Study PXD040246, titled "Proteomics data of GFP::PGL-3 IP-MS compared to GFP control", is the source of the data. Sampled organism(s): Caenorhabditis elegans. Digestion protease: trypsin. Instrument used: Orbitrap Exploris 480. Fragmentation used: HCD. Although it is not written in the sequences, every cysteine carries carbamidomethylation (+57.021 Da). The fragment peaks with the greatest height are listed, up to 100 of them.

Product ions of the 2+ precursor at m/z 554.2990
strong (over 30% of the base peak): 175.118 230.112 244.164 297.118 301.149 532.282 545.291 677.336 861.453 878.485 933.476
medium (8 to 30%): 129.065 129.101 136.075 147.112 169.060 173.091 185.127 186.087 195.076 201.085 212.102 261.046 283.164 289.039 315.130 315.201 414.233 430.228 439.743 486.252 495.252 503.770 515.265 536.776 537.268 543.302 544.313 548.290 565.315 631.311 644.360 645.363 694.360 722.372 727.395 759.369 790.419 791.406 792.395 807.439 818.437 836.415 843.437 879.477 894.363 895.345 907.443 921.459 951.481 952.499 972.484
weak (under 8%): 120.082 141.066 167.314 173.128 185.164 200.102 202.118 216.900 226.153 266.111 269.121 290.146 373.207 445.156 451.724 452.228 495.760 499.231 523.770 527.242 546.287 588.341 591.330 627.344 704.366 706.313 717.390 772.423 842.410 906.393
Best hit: TQAIESFRR
Estimated confidence: near certain, 99%
PTMs: none
Explained intensity: 44%
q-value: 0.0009
Source protein: Vitellogenin-6 (vit-6, P18948)
Protein positions: 570-578
Measured neutral mass: 1106.583 Da
Residues the ladder does not order: S6-R8
Fragment annotation: 120.082: immonium F; 175.118: y1+; 185.127: int(AI); 200.102: int(QA); 202.118: a2+; 212.102: b2-H2O+; 230.112: b2+; 283.164: y4++; 301.149: b3+; 414.233: b4+; 439.743: y7++; 503.770: y8++; 545.291: precursor-H2O++; 548.290: y4-NH3+; 565.315: y4+; 677.336: y5-NH3+; 694.360: y5+; 759.369: b7-H2O+; 790.419: y6-NH3+; 807.439: y6+; 861.453: y7-NH3+; 878.485: y7+; 933.476: b8+